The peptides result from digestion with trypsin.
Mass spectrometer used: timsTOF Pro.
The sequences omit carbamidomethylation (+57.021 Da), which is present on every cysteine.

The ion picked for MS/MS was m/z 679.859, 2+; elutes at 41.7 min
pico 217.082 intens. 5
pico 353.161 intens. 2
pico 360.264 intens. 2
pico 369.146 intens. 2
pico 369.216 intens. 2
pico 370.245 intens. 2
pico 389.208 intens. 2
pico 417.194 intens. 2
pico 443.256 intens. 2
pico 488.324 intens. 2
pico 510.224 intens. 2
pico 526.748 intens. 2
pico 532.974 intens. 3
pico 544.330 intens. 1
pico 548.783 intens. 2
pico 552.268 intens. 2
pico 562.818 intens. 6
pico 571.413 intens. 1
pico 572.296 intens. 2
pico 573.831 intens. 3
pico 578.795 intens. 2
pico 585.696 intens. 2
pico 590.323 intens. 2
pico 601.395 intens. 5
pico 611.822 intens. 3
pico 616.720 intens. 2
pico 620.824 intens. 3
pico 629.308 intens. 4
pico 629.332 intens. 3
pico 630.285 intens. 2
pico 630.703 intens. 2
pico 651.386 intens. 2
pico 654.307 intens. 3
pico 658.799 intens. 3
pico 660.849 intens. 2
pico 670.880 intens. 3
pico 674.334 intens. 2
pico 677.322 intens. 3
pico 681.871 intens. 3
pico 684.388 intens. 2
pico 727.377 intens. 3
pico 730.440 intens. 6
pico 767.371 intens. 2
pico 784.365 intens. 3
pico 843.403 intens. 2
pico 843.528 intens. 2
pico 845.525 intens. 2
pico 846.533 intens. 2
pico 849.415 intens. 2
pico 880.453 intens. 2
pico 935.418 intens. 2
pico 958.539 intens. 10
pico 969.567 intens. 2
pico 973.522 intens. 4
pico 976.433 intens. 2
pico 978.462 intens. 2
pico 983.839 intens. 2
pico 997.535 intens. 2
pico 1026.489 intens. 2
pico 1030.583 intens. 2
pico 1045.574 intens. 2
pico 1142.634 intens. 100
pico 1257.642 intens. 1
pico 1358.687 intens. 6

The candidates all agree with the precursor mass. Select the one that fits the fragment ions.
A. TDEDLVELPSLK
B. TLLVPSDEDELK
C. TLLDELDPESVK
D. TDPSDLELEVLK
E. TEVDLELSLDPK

D; TDPSDLELEVLK.

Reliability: very high
Peak annotations: 1142.63 = y10; 958.54 = y8; 562.82 = y10-H2O++; 730.44 = y6; 601.40 = y5; 217.08 = b2; 629.33 = y11++; 620.82 = y11-NH3++; 1045.57 = y9; 843.53 = y7; 1257.64 = y11